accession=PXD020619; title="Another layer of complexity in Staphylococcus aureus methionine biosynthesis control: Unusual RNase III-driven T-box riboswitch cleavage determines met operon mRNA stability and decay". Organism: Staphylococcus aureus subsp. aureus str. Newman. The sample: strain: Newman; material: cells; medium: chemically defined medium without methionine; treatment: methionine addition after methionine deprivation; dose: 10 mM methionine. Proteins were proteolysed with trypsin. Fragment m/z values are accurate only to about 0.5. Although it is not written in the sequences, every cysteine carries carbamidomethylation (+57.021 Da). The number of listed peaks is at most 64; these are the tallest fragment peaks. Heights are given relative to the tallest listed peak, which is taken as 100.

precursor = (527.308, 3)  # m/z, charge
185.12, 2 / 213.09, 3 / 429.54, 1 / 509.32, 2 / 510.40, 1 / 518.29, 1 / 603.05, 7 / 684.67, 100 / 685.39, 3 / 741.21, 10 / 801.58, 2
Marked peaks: 603.05 = y10++; 684.67 = y11++ +Y; 741.21 = y12++ +L; 213.09 = b2 +VL; 185.12 = a2
Leading candidate: VLYFAEIKDILQK (0.90)
Modified residues: none
Calculated mass: 1578.9021 Da
Explained intensity: 91%
From protein: Molybdopterin synthase sulfur carrier subunit (moaD, Q7A441)